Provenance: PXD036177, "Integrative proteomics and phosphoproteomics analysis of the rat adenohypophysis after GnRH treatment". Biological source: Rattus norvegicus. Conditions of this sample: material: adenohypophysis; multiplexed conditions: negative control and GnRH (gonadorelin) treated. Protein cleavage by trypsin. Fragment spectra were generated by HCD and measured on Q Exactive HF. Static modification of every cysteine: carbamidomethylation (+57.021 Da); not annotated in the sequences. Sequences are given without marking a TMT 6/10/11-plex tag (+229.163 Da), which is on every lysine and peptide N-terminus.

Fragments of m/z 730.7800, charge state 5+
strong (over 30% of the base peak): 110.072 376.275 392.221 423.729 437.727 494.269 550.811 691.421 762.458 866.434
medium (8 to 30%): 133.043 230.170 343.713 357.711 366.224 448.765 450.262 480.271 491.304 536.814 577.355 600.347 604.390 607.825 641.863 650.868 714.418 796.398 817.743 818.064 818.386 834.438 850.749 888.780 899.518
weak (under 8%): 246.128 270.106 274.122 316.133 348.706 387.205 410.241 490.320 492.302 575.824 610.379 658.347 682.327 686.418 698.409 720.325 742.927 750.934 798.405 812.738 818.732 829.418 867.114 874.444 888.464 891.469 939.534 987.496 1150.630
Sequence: FLSHCLLVTLACHHPGDFTPAM[Oxidation]HASLDK (0.99)
Formula: C157[13C]8H255N41[15N]2O44S3
Theoretical neutral mass: 3648.8409 Da
Precursor mass error: +6.2 ppm
Measured neutral mass: 3648.864 Da
Order taken from the database: F1-L2, L10-A11, C12-H13, P15-F18, P20-M22
Fragment matches:
376.275  y1 +K
491.304  y2 +D
604.390  y3 +L
691.421  y4 +S
762.458  y5 +A
899.518  y6 +H
450.262  y6 2+
607.825  y9 2+ +PAM[Oxidation]
658.347  y10 2+ +T
866.434  y14 2+
850.749  y21 3+
490.320  b2 +FL
577.355  b3 +S
714.418  b4 +H
357.711  b4 2+
874.444  b5 +C
437.727  b5 2+
494.269  b6 2+ +L
550.811  b7 2+ +L
600.347  b8 2+ +V
650.868  b9 2+ +T
742.927  b11 2+ +LA
891.469  b13 2+ +CH
812.738  b19 3+
575.824  y9-CH4SO 2+
834.438  y14-CH4SO 2+
348.706  b4-H2O 2+
641.863  b9-H2O 2+
698.409  b10-H2O 2+
686.418  a4
246.128  internal-CL-CO
274.122  internal-CL
316.133  internal-PAM[Oxidation]
387.205  internal-CLL
110.072  immonium H
133.043  immonium C(cam)
230.170  cleaved tag